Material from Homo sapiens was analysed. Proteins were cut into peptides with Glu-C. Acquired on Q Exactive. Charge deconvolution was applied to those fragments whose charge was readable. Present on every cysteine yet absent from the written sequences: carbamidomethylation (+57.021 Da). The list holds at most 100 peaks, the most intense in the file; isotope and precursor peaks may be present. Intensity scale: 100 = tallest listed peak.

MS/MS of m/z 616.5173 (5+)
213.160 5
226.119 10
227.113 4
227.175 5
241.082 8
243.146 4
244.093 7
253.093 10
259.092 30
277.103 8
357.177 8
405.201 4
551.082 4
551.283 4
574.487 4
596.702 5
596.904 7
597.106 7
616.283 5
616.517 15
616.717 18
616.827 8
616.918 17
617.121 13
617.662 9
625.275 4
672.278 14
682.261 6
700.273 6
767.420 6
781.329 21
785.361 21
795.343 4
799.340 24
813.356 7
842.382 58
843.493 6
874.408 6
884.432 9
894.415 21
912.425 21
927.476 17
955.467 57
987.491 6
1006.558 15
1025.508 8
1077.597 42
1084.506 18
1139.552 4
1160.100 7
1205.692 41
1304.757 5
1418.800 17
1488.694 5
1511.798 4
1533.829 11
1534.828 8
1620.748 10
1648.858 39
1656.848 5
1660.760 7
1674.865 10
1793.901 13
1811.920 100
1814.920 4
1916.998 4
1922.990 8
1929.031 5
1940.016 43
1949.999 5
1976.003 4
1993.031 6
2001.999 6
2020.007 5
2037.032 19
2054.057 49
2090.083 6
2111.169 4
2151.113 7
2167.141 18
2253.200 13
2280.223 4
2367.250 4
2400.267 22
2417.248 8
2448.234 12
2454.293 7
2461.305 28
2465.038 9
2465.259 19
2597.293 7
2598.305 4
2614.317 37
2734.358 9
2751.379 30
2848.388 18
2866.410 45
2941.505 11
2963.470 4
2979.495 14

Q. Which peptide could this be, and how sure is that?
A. {"VLDHCSSILNKYDDNVKAYFKRGKAH": "99%"}

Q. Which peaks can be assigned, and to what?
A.
y_2: 227.113
y_7: 843.493
y_8: 1006.558
y_9: 1077.597
y_10: 1205.692
y_11: 1304.757
y_12: 1418.800
y_13: 1533.829
y_13++: 767.420
y_14: 1648.858
y_15: 1811.920
y_16: 1940.016
y_17: 2054.057
y_18: 2167.141
y_19: 2280.223
y_20: 2367.250
y_21: 2454.293
y_22: 2614.317
y_23: 2751.379
y_23^5: 551.082
y_24: 2866.410
y_25: 2979.495
y_25^5: 596.702
b_2: 213.160
b_5: 625.275
b_7: 799.340
b_8: 912.425
b_9: 1025.508
b_10: 1139.552
b_14: 1660.760
y_15-H2O: 1793.901
y_16-NH3: 1922.990
y_17-NH3: 2037.032
y_22-NH3: 2597.293
y_23-NH3: 2734.358
y_24-H2O: 2848.388
b_7-H2O: 781.329
b_8-H2O: 894.415
a_8: 884.432
precursor^5: 616.517
internal IL: 227.175
internal NK: 243.146
internal DH: 253.093
y_23^5 13C: 551.283
y_25^5 13C: 596.904
y_25^5 13C2: 597.106
precursor^5 13C: 616.717
precursor^5 13C2: 616.918
precursor^5 13C3: 617.121
y_13 13C: 1534.828
y_22-NH3 13C: 2598.305